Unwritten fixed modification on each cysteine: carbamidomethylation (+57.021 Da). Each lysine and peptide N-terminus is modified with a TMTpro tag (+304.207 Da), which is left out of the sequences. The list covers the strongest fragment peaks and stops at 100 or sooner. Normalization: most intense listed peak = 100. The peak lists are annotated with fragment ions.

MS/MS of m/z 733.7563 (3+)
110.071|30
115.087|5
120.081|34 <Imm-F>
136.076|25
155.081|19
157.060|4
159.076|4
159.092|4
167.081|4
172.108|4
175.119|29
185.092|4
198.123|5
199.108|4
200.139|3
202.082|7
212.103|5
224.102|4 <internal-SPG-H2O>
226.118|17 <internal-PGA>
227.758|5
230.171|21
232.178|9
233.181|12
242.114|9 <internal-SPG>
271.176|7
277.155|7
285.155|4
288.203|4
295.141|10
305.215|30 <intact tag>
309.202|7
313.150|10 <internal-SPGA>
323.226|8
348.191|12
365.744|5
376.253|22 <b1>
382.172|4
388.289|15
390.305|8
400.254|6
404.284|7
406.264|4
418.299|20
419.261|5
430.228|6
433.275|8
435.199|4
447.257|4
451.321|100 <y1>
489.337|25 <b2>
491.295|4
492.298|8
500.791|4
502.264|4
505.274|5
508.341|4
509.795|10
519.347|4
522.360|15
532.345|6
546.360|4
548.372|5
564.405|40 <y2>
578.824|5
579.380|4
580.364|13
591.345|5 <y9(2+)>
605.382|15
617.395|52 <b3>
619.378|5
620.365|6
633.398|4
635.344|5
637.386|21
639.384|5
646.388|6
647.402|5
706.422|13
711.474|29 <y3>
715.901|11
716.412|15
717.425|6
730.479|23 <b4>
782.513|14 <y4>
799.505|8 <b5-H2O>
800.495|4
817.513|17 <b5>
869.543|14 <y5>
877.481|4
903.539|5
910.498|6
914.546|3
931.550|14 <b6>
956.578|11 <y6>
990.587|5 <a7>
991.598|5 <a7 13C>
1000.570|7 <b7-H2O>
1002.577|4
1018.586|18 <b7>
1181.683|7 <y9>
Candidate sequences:
* ALQLSNSPGASSAFLK	good, 90%
Calculated mass: 2198.2556 Da; Error: -3.9 ppm; Backbone bonds with an ion: 13 of 15; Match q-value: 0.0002; From protein: A-kinase anchor protein 13 (AKAP13, Q12802); Location: 977-992; Organism: Homo sapiens; Order not shown by the fragments: P8-A10

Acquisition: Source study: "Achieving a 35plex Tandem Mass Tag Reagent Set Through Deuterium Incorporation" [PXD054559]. Source species: Homo sapiens. Sample details: material: cells. Protease used: trypsin. Fragmentation by HCD.